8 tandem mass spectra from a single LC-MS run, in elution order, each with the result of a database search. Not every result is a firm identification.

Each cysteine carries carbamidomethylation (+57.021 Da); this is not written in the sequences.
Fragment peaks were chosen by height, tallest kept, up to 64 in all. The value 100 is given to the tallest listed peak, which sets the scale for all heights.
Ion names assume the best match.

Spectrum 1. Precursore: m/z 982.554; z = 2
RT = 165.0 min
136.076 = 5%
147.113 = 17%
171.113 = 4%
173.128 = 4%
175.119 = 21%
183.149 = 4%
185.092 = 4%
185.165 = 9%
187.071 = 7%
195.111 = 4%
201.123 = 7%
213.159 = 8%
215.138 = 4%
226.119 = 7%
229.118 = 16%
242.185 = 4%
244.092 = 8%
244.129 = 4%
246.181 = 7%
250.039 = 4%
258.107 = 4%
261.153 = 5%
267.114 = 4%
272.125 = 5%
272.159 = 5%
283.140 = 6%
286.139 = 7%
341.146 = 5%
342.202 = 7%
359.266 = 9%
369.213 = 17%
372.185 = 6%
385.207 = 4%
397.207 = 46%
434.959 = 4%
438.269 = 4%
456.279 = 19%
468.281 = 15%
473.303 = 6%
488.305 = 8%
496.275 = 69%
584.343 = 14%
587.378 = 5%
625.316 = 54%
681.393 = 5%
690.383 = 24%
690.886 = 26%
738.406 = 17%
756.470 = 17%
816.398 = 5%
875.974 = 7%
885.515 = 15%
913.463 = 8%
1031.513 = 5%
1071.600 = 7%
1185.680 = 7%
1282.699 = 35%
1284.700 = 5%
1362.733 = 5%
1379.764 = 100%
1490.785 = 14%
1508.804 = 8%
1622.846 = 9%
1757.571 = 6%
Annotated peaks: y1 +R 175.119 | y7 756.470 | y8 +E 885.515 | y12 1282.699 | y13 +P 1379.764 | y13^2 690.383 | y15 +DQ 1622.846 | y16^2 +K 875.974 | b2 +VL 213.159 | b4 +KD 456.279 | b5 +Q 584.343 | b6 +P 681.393 | y13-NH3 1362.733 | y14-NH3 1490.785 | b4-H2O 438.269 | a2 185.165 | internal-VEG 286.139 | internal-DQP 341.146 | internal-KDQ 372.185 | y13^2 13C 690.886
Assignment: VLKDQPPNSVEGLLNALR picked at isotope +1
How sure: 0.90

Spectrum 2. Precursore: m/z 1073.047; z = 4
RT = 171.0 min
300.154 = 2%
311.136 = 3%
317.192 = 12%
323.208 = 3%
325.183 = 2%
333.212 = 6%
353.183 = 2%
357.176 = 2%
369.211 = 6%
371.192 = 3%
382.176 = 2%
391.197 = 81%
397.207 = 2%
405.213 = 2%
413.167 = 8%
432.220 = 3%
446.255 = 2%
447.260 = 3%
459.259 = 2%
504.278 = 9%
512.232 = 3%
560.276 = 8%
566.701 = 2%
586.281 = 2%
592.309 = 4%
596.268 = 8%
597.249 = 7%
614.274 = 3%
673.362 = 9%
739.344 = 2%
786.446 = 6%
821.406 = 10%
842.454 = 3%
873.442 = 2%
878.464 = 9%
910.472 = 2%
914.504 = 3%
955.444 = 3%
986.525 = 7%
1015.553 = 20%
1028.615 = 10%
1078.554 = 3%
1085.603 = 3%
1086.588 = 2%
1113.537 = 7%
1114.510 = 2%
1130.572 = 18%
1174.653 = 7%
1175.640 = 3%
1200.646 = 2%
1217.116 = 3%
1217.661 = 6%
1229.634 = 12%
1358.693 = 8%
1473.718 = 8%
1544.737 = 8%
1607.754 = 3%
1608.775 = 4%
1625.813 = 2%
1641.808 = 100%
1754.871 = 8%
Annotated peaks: y3 +AAR 317.192 | y4 +D 432.220 | y5 +Q 560.276 | y6 +L 673.362 | y7 +L 786.446 | y8 +Q 914.504 | y9 +T 1015.553 | y10 +D 1130.572 | y11 +V 1229.634 | y12 +E 1358.693 | y13 +D 1473.718 | y14 +A 1544.737 | y15 +P 1641.808 | y15^2 821.406 | y16 +L 1754.871 | internal-LQD 357.176 | internal-YVQ 391.197 | internal-LPAD 397.207 | internal-PADE 413.167 | internal-YVQL 504.278 | internal-PADEV 512.232
Assignment: YPHMLSVKNCFIRGSVVRYVQLPADEVDTQLLQDAAR
How sure: 0.90

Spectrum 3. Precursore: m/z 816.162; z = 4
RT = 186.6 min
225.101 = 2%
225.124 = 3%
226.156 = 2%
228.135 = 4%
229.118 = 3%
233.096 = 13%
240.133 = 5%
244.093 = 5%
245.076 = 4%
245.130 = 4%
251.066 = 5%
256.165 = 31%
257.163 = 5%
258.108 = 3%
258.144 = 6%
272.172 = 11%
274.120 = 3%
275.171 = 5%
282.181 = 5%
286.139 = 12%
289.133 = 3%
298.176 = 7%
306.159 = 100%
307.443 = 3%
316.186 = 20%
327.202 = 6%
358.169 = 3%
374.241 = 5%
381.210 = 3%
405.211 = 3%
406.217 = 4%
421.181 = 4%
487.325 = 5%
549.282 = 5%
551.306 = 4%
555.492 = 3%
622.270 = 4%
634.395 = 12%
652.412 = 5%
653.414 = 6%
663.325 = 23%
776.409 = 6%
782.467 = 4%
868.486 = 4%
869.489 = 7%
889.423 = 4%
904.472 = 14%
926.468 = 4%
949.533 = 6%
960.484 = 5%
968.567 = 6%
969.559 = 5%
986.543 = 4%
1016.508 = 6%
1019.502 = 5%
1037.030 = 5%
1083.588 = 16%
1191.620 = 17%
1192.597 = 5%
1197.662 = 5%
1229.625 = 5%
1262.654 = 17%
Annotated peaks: y2 +MR 306.159 | y3 +D 421.181 | y4 +K 549.282 | y5 +N 663.325 | y6 +I 776.409 | y7 +Q 904.472 | y8 +D 1019.502 | b3 +TIT 316.186 | y2-NH3 289.133 | b3-H2O 298.176 | internal-GLD 286.139
Assignment: TITMLDEQKEQLNRIEEGLDQINKDMR picked at isotope +1
How sure: 0.70
Could also be: TITMLDEQKEQLN(deam)RIEEGLDQINKDMR (prob. 0.10); TITMLDEQKEQ(deam)LNRIEEGLDQINKDMR (prob. 0.10)

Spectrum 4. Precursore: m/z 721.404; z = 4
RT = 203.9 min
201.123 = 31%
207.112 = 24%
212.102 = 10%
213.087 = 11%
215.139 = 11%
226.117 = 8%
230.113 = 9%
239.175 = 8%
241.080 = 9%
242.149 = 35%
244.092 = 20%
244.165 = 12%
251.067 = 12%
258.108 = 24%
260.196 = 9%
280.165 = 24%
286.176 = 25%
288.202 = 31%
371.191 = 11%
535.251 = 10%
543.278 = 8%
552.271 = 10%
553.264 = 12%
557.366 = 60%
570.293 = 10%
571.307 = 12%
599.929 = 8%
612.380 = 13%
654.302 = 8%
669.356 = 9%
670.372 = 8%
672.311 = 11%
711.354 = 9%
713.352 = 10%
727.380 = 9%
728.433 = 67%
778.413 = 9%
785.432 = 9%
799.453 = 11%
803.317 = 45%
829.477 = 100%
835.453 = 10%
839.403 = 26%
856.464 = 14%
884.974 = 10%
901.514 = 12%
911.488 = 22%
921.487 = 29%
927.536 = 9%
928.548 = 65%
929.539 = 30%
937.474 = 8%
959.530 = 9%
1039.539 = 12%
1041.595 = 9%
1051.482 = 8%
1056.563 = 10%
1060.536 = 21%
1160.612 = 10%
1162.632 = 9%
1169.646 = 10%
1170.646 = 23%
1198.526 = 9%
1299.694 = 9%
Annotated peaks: y2 +IK 260.196 | y5 +PTV 557.366 | y7 +GN 728.433 | y8 +T 829.477 | y9 +V 928.548 | b3 +TAL 286.176 | b5 +QE 543.278 | b15^2 856.464 | b15^3 571.307 | b6-H2O 654.302 | b13-NH3^2 727.380 | internal-LQE 371.191
Assignment: TALQEEIKSKVDQIQEIVTGNPTVIK picked at isotope +1
How sure: 0.90

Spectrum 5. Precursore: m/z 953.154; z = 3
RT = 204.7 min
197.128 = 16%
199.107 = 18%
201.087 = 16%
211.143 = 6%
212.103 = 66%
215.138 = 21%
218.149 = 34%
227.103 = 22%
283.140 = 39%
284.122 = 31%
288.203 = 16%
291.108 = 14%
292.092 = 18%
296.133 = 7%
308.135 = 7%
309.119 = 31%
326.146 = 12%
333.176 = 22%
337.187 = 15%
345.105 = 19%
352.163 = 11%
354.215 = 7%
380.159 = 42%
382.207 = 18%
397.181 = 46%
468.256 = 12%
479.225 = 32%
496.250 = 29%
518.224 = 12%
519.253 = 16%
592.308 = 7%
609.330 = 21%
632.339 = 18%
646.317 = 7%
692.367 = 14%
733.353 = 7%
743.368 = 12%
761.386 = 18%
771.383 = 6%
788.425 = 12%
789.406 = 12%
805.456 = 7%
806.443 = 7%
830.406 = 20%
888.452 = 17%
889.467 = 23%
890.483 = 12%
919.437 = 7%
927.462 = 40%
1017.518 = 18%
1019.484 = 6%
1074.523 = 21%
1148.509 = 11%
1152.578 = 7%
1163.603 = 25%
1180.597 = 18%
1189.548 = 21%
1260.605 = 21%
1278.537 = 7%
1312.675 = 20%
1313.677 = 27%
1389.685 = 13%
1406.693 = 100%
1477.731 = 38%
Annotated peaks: y2 +AK 218.149 | y3 +D 333.176 | y4 +W 519.253 | y5 +L 632.339 | y6 +E 761.386 | y7 +K 889.467 | y9 +YQ 1180.597 | y11 +PE 1406.693 | y12 +A 1477.731 | b2 +NP 212.103 | b3 +N 326.146 | b4 +A 397.181 | b5 +V 496.250 | b6 +L 609.330 | b11 1152.578 | y6-H2O 743.368 | y10-H2O^2 646.317 | b3-H2O 308.135 | b3-NH3 309.119 | b4-NH3 380.159 | b5-NH3 479.225 | b6-NH3 592.308 | b7-H2O 692.367 | b8-H2O 805.456 | b8-NH3 806.443 | a5 468.256 | internal-LT-H2O 197.128 | internal-PE-CO 199.107 | internal-LT 215.138 | internal-PE 227.103 | internal-PNA 283.140 | internal-DDN 345.105 | internal-PNAV 382.207 | internal-PEYQ 518.224
Assignment: NPNAVLTLVDDNLAPEYQKELWDAK picked at isotope +1
How sure: 0.85

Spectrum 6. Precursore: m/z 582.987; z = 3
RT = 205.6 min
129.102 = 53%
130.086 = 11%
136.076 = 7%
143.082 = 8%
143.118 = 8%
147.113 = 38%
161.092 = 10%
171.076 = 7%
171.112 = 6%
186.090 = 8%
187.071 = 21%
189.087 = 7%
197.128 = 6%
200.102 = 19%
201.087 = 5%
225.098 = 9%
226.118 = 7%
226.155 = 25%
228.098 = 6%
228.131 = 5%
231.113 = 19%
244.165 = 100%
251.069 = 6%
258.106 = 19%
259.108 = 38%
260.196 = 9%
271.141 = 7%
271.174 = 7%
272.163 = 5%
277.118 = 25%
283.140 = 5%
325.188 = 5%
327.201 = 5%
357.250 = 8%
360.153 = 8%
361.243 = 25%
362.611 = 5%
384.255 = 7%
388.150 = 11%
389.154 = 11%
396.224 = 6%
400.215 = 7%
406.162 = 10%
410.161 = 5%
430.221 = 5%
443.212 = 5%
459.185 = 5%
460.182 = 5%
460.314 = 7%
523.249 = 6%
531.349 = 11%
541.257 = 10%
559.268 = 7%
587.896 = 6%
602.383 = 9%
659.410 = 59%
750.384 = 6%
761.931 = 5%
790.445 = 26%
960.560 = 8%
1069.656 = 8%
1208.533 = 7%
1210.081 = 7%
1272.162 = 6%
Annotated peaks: y1 +K 147.113 | y2 +L 260.196 | y3 +T 361.243 | y4 +V 460.314 | y5 +A 531.349 | y6 +A 602.383 | y7 +G 659.410 | y8 +M 790.445 | y10 +GL 960.560 | b2 +ST 189.087 | b6 559.268 | y1-H2O 129.102 | y1-NH3 130.086 | b2-H2O 171.076 | b3-H2O 228.098 | b6-H2O 541.257 | a2 161.092 | internal-GAA 200.102 | internal-GEA 258.106
Assignment: STGEALVQGLMGAAVTLK picked at isotope +1
How sure: 0.90

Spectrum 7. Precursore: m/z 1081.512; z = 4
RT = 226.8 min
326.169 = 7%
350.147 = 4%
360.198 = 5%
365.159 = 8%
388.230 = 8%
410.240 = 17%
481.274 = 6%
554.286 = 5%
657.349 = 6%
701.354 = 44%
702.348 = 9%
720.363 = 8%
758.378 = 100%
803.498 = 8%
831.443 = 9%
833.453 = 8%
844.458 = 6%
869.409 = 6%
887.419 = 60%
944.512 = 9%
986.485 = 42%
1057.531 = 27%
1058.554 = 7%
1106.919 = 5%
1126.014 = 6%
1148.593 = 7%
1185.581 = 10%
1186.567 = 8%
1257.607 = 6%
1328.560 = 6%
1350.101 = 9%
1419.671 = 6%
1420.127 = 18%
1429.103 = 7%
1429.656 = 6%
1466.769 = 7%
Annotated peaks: y3 +NVR 388.230 | y6 +PSE 701.354 | y7 +G 758.378 | y8 +E 887.419 | y9 +V 986.485 | y10 +A 1057.531 | y11 +Q 1185.581 | y14 +PLA 1466.769 | b19^2 1126.014 | y8-H2O 869.409 | b25-NH3^2 1420.127 | internal-PLAQ 410.240 | internal-PLAQA 481.274
Assignment: EMQENDASMRDVVFNYLHATAFQGTPLAQAVEGPSENVR picked at isotope +1
How sure: 0.55

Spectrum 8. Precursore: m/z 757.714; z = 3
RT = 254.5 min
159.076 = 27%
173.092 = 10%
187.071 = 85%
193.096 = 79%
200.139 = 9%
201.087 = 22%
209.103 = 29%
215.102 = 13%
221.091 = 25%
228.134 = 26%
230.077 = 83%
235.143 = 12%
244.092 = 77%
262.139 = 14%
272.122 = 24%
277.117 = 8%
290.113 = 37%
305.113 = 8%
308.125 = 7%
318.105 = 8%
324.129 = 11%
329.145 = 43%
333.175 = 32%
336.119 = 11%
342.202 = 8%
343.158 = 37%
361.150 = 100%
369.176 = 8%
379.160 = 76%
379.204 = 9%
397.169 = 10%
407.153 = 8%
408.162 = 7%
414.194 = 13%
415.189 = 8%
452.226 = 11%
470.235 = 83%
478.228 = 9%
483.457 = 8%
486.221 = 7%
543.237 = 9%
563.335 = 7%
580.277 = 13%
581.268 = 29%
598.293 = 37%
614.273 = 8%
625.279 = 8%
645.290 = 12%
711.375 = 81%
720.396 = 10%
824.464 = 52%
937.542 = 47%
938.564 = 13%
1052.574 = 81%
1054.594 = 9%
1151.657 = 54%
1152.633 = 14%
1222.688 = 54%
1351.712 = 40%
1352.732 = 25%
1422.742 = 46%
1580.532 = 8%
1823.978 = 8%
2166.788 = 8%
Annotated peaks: y2 +DK 262.139 | y3 +A 333.175 | y4 +H 470.235 | y5 +Q 598.293 | y6 +L 711.375 | y7 +L 824.464 | y8 +L 937.542 | y9 +D 1052.574 | y11 +AV 1222.688 | y12 +E 1351.712 | y13 +A 1422.742 | b2 +AD 187.071 | b3 +G 244.092 | b4 +Y 407.153 | y4-H2O 452.226 | y5-H2O 580.277 | y5-NH3 581.268 | a2 159.076 | a4 379.160 | internal-AE-CO 173.092 | internal-GY-CO 193.096 | internal-NL-CO 200.139 | internal-AE 201.087 | internal-HA 209.103 | internal-VD 215.102 | internal-GY 221.091 | internal-NL 228.134 | internal-DN 230.077 | internal-AEA 272.122 | internal-HAD 324.129 | internal-VDN 329.145 | internal-DGY 336.119 | internal-DLL 342.202 | internal-DNL 343.158 | internal-DNLA 414.194
Assignment: ADGYVDNLAEAVDLLLQHADK picked at isotope +1
How sure: 0.85

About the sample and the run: The sample was sourced from Homo sapiens. Recorded for this sample: material: colon mucosa biopsy; clinical group: rheumatoid arthritis, gastrointestinal healthy; method: label-free LC-MS/MS, Q Exactive Plus, positive DDA. Cleavage enzyme: trypsin. Fragmentation = HCD.